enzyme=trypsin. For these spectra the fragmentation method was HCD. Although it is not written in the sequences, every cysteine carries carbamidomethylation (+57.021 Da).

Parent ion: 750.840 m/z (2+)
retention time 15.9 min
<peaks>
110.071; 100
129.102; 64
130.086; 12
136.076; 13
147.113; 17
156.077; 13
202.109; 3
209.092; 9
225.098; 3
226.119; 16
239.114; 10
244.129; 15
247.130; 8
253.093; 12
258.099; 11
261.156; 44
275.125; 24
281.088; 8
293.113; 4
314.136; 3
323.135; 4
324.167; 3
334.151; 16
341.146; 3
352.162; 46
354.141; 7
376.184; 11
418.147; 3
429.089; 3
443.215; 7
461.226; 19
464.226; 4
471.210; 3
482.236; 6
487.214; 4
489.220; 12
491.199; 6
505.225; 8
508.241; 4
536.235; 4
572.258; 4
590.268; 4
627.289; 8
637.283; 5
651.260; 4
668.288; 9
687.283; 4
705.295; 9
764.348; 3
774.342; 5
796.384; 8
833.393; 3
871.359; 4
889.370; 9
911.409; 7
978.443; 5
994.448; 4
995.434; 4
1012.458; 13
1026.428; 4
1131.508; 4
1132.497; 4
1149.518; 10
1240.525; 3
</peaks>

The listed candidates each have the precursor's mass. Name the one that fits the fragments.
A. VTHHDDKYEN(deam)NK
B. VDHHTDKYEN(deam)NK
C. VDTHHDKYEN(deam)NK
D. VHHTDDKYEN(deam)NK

Answer: B

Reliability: 99%
Peak labels:
ion	m/z
y1	147.113
y2	261.156
y3	376.184
y4	505.225
y5	668.288
y6	796.384
y7	911.409
y8	1012.458
y9	1149.518
b3	352.162
b4	489.220
b5	590.268
b6	705.295
b7	833.393
b10	1240.525
y1-H2O	129.102
y1-NH3	130.086
y2-NH3	244.129
y4-H2O	487.214
y5-NH3	651.260
y8-H2O	994.448
y8-NH3	995.434
y9-H2O	1131.508
y9-NH3	1132.497
b3-H2O	334.151
b4-H2O	471.210
b5-H2O	572.258
b6-H2O	687.283
b8-H2O	978.443
a3	324.167
a4	461.226
int DH-CO	225.098
int HT	239.114
int HH-CO	247.130
int DH	253.093
int HH	275.125
int YE	293.113
int HTD	354.141
int HTDK	482.236
int DHHT	491.199
int TDKY	508.241
int DKYE	536.235
immonium H	110.071
immonium Y	136.076